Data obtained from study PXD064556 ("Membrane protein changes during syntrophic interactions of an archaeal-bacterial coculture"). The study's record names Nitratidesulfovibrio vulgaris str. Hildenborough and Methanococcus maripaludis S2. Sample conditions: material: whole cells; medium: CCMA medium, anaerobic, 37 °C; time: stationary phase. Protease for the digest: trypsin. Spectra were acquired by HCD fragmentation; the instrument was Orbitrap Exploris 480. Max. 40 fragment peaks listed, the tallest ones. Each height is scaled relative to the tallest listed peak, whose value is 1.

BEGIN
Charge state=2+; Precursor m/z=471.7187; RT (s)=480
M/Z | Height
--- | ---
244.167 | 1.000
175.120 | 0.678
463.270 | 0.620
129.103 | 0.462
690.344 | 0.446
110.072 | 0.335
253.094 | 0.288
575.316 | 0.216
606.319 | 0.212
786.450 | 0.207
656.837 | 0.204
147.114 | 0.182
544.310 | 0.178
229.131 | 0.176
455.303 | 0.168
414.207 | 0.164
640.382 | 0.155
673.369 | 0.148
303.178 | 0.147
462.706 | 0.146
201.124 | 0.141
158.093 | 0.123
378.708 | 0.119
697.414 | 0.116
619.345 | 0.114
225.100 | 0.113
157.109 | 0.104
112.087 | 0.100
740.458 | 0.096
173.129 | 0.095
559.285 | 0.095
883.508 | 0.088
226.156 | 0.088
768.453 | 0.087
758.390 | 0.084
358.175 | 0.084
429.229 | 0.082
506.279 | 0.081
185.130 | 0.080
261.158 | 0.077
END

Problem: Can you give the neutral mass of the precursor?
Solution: That works out to 941.423 Da: (m/z − 1.00728) × 2.

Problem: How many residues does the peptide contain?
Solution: Length: 8 residues.

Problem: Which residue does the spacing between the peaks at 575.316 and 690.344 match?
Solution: The gap comes to 115.028. The residue that fits is aspartate (D), residue mass 115.027.

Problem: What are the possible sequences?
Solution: DHDTLADR
Confidence in the match: confident

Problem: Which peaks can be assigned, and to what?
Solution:
y1 175.120
y6 690.344
immonium H 110.072
b2 253.094
y5 575.316
y7++ 414.207
y1-NH3 158.093
a2 225.100
y1-H2O 157.109
immonium R-NH3 112.087
Likely co-fragmented peptide: RLVAAEGAR [z=2] - y3 303.178, b6 640.382, y7 673.369, y8 786.450